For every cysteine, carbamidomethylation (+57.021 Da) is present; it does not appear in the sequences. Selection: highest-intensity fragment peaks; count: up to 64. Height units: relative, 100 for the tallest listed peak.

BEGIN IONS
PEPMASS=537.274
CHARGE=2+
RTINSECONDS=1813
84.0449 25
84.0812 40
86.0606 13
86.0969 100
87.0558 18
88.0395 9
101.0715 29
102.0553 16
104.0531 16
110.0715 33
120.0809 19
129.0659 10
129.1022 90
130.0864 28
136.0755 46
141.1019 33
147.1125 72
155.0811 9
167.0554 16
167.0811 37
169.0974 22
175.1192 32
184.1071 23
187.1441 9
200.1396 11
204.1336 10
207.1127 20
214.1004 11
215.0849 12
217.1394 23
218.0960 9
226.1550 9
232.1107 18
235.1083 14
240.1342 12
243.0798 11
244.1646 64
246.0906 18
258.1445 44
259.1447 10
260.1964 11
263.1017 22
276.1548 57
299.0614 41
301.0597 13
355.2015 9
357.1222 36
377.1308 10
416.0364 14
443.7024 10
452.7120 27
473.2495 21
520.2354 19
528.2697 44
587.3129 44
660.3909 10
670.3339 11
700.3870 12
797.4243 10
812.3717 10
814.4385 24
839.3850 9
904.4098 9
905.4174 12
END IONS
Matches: {"QMNLSQQPK": "near certain"}
Modified residues: none
Calculated mass: 1072.5335 Da
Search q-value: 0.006
Fragment ions: 84.04 is imm Q-NH3 | 84.08 is imm K-NH3 | 86.10 is imm L/I | 87.06 is imm N | 101.07 is a(1) | 104.05 is imm M | 129.10 is y(1)-H2O | 130.09 is y(1)-NH3 | 147.11 is y(1) | 226.16 is y(2)-H2O | 232.11 is a(2) | 243.08 is b(2)-NH3 | 244.16 is y(2) | 357.12 is b(3)-NH3 | 528.27 is parent-H2O++ | 587.31 is y(5) | 812.37 is b(7)-H2O | 814.44 is y(7)

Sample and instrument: The proteins underwent trypsin digestion. The peptide ions were fragmented by HCD; the mass spectrometer was Q Exactive HF-X.